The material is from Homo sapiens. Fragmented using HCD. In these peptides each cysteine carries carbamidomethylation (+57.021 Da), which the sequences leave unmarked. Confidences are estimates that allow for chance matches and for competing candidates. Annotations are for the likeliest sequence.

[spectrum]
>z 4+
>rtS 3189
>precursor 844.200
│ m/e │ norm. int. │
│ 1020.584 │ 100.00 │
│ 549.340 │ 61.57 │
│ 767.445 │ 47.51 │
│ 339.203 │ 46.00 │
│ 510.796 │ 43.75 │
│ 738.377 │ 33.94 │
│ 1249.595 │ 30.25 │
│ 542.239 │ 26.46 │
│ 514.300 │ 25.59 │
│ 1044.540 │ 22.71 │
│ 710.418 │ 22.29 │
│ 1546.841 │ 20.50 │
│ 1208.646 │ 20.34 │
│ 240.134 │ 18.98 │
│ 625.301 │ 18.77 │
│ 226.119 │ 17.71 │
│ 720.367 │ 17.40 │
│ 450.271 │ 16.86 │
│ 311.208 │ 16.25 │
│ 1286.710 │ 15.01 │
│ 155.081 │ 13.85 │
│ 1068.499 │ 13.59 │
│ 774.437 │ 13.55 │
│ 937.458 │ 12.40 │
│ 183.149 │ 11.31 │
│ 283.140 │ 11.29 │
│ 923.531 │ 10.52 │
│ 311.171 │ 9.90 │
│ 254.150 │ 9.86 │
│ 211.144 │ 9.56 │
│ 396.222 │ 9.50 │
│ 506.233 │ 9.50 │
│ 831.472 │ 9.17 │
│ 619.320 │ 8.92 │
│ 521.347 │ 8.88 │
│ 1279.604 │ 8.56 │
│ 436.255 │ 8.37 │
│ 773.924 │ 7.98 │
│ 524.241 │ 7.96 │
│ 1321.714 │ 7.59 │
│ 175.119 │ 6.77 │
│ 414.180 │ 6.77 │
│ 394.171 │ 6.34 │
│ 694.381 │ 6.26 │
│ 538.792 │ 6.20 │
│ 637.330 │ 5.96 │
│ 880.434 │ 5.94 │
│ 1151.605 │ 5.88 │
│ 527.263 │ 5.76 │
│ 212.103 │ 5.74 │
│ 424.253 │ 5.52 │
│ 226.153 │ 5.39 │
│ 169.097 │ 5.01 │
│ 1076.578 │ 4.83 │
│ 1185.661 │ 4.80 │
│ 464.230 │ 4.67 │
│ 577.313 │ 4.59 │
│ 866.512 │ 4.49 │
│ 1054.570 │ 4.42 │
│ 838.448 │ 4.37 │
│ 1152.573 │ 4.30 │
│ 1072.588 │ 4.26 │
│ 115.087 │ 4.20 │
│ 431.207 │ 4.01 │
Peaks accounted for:
m/z 155.081: int(PG)
m/z 169.097: int(PA)
m/z 175.119: y1
m/z 183.149: a2
m/z 211.144: b2
m/z 212.103: int(GPG)
m/z 226.119: int(QP)
m/z 240.134: int(PAA)
m/z 254.150: int(VPG)
m/z 283.140: int(PGAG)
m/z 311.171: int(PGVG)
m/z 339.203: int(PQL)
m/z 396.222: int(PQLG)
m/z 414.180: int(PGGAM)
m/z 436.255: int(PAAVP)
m/z 450.271: b5
m/z 510.796: y10++
m/z 514.300: y4
m/z 521.347: a6
m/z 527.263: int(PQLGM)
m/z 542.239: int(PGGAMQ)
m/z 549.340: b6
m/z 710.418: y6
m/z 767.445: y7
m/z 773.924: y15++
m/z 831.472: b10
m/z 866.512: y8
m/z 923.531: y9
m/z 1020.584: y10
m/z 1044.540: y21++
m/z 1054.570: b13-H2O
m/z 1072.588: b13
m/z 1185.661: b14
m/z 1208.646: y12
m/z 1286.710: b15
m/z 1546.841: y15
Top hit: PIPAAVPGAGPGSLTPGGAMQPQLGMPGVGPVPLER
P(correct): 0.99
PTMs: none
Chemical formula: C150H245N41O43S2
Theoretical neutral mass: 3372.7686 Da